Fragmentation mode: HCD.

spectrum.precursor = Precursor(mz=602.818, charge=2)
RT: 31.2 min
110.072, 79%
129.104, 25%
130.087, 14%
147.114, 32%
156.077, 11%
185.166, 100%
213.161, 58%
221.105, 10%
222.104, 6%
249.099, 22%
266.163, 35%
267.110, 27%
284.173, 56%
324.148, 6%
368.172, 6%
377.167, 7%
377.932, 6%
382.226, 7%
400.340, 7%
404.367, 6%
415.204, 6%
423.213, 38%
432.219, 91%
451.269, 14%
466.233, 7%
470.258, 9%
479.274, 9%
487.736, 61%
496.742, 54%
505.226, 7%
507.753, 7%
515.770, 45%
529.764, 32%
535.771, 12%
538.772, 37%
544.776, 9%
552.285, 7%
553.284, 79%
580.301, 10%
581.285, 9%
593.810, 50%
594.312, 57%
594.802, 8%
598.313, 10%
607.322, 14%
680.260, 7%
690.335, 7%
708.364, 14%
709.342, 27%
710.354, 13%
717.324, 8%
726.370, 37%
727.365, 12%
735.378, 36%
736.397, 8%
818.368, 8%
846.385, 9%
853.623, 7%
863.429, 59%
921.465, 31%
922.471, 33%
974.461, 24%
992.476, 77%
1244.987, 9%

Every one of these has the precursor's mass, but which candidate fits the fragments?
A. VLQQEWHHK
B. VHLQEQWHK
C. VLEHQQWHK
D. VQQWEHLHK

It is C, VLEHQQWHK.

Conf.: confident, 99%
What each peak is: 185.166 a2 | 432.219 y6^2 | 553.284 y8^2 | 110.072 Imm-H | 992.476 y7 | 487.736 y7-H2O^2 | 863.429 y6 | 213.161 b2 | 594.312 precursor-H2O^2 iso1 | 284.173 y2 | 496.742 y7^2 | 593.810 precursor-H2O^2 | 726.370 y5 | 735.378 b6 | 266.163 y2-H2O | 922.471 b7 iso1 | 529.764 b8^2 | 147.114 y1 | 921.465 b7 | 267.110 int(EH) | 709.342 y5-NH3 | 129.104 y1-H2O | 974.461 y7-H2O | 249.099 int(EH-H2O) | 130.087 y1-NH3 | 607.322 b5 | 598.313 y4 | 580.301 y4-H2O | 470.258 y3 | 581.285 y4-NH3 | 324.148 int(WH)